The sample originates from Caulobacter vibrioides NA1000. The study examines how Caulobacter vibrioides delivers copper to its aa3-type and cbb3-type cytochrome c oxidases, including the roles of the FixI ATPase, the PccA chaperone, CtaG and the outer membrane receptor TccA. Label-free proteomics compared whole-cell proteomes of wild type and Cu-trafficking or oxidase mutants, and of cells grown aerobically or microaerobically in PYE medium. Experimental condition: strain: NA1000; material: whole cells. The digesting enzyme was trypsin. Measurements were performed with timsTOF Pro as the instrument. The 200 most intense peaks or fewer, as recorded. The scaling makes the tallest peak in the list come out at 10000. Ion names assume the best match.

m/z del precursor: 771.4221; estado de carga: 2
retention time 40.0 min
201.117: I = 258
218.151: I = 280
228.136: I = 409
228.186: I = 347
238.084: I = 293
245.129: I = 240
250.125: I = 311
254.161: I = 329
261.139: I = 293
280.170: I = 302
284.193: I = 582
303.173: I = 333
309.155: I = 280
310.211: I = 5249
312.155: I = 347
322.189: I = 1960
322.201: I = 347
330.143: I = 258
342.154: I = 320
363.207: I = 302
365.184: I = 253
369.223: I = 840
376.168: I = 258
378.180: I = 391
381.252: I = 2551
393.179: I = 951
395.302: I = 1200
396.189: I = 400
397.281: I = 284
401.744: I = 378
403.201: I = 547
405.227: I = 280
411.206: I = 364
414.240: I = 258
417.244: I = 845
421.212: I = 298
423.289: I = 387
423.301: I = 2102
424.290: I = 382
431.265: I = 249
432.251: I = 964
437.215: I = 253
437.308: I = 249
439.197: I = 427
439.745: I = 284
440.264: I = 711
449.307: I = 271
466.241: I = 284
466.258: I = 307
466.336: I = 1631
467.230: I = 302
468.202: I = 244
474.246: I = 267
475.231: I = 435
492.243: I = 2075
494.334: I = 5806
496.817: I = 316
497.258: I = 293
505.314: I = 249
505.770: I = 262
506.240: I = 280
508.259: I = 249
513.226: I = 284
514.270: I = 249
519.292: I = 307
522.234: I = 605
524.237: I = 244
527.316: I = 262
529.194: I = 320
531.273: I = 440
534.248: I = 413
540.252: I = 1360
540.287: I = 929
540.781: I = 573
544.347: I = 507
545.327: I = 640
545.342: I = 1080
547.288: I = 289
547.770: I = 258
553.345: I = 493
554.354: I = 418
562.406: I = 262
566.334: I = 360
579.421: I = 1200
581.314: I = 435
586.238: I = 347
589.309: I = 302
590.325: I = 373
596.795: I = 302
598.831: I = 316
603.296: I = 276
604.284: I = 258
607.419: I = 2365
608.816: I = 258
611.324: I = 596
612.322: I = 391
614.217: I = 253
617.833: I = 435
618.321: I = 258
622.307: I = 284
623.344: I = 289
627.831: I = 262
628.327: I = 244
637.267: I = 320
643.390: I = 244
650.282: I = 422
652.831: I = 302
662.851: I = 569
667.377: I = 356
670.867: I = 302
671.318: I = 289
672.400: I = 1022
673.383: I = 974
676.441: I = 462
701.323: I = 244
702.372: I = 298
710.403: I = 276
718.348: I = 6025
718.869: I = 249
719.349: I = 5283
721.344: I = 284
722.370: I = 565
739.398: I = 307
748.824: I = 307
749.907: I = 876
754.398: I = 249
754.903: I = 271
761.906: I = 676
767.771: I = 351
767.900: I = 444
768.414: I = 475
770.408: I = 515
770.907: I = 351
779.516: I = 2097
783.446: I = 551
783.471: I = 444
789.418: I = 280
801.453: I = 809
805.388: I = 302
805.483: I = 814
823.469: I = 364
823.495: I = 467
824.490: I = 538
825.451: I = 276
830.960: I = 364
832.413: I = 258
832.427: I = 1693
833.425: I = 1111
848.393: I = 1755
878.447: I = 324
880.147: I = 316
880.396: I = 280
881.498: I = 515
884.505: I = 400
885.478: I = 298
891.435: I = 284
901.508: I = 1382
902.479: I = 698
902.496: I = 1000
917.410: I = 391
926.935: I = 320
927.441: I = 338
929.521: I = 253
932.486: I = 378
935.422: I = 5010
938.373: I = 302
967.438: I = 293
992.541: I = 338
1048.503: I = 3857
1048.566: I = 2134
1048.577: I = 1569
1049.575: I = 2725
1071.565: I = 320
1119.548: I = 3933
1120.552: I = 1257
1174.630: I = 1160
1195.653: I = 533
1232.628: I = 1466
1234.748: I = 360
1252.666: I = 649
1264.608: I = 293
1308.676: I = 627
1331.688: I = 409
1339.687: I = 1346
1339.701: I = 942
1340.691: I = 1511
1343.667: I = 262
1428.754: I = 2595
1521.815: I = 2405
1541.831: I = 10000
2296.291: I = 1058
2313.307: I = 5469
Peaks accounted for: precursor (1541.831), b5 (494.334), b3 (310.211), y8 (935.422), y10 (1119.548), y9 (1048.503), y13 (1428.754), internal PVIA (381.252), b6 (607.419), b4 (423.301), y2 (322.189), y7 (848.393), y11 (1232.628), y10 13C (1120.552), a4 (395.302), a6 (579.421), b8-H2O (805.483), b8 (823.495), b7-H2O (676.441), y12 (1331.688), y8-H2O (917.410), internal VIAI (397.281), y5 (622.307), y5-H2O (604.284), y3 (437.215), y4 (508.259)
Candidate: LPVIAISEPNADFR (prob. 0.99)
Modifications: none | Chemical formula: C70H112N18O21 | Theoretical neutral mass: 1540.8249 Da | Error: +3.0 ppm | Protein match: Cyclic di-GMP effector protein PopA (popA, A0A0H3C8I4) | Position in protein: 79-92 | Neutral mass: 1540.830 Da | Order taken from the database: F13-R14
Probable second peptide in the scan: TVSGFFTQQLNGLK [z=2] - y4 (431.265), b5 (492.243), y5 (544.347), y8 (901.508), y9 (1048.577), y10 (1195.653), y11 (1252.666), y12 (1339.701)